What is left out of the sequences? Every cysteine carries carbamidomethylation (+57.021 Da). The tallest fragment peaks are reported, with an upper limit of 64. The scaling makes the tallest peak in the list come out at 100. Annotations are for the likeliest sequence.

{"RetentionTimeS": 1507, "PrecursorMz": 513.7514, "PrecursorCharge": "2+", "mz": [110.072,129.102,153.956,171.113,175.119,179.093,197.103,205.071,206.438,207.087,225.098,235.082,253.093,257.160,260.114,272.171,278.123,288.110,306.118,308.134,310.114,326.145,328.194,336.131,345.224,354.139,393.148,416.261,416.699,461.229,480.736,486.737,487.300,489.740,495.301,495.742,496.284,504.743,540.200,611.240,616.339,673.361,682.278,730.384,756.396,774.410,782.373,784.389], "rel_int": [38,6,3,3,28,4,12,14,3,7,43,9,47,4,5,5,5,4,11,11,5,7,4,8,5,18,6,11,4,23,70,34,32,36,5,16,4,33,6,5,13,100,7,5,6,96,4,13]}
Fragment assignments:
110.072	imm H
171.113	int(AV)
175.119	y1
225.098	a2
235.082	b2-H2O
253.093	b2
257.160	y2-NH3
326.145	a3
328.194	y3-NH3
336.131	b3-H2O
345.224	y3
354.139	b3
393.148	b4-H2O
416.261	y4
487.300	y5
504.743	precursor-H2O++
540.200	b5
611.240	b6
616.339	y6
673.361	y7
682.278	b7
756.396	y8-H2O
774.410	y8
Top hit: [Formyl]-SHTGEAAAVR
Match confidence: tentative, 60%
Other contenders: S[Formyl]HTGEAAAVR (doubtful, 25%)
Positional isomers that this scan does not fully resolve.
From protein: Bcl-2-like protein 13 (Bcl2l13, P59017) | Residues: 387-396 | Taxon: Mus musculus | Precursor neutral mass: 1025.488 Da

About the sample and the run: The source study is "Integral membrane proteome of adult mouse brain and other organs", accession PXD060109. Biological source: Mus musculus. The sample: genotype: wild type; material: heart; extract: integral membrane fraction (carbonate-extracted); time: adult. The proteins underwent trypsin digestion.